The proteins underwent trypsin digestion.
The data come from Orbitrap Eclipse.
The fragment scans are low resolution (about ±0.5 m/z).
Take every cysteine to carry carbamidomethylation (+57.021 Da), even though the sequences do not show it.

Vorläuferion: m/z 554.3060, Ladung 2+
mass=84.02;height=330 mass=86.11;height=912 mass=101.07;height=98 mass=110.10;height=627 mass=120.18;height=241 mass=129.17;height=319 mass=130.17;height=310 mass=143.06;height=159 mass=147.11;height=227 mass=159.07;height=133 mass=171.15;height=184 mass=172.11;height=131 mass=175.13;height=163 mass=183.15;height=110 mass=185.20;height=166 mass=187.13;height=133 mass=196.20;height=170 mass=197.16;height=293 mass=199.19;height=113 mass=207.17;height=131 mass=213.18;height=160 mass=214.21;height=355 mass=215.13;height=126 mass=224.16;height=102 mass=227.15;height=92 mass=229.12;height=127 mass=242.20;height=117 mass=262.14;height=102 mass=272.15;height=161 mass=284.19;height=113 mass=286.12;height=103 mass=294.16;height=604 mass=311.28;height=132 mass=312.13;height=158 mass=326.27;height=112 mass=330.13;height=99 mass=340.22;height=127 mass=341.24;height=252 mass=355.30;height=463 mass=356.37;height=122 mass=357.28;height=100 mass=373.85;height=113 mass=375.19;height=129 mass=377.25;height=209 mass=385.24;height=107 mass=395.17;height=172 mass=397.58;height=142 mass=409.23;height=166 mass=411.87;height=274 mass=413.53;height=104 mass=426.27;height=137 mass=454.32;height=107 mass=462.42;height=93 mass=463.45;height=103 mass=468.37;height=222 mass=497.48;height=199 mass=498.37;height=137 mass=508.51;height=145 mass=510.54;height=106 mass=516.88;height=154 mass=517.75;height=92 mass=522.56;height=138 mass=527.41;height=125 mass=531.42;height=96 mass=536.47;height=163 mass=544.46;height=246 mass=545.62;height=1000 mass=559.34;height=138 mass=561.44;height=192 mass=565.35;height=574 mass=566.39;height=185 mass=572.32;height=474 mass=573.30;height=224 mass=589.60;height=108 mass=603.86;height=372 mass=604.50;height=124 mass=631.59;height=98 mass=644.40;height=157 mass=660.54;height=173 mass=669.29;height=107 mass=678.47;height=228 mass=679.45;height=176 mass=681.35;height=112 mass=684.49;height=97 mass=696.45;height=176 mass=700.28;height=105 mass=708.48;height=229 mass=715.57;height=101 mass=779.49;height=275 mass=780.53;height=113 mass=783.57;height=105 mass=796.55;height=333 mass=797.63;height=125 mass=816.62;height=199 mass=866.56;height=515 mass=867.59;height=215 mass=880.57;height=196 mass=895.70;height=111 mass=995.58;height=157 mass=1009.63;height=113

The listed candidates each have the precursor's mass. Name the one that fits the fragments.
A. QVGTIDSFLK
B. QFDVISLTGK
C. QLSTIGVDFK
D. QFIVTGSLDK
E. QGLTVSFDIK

Result: C, QLSTIGVDFK.

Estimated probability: 0.99
Annotated peaks: imm L/I 86.11; a1 101.07; imm F 120.18; y1-H2O 129.17; y1 147.11; a2 214.21; b2-H2O 224.16; b2 242.20; y2 294.16; b3-H2O 311.28; b3-NH3 312.13; y3 409.23; precursor-H2O 2+ 545.62; y5 565.35; y5 M+1 566.39; y6 678.47; y7 779.49; y7 M+1 780.53; b8-H2O 796.55; b8-H2O M+1 797.63; y8 866.56; y8 M+1 867.59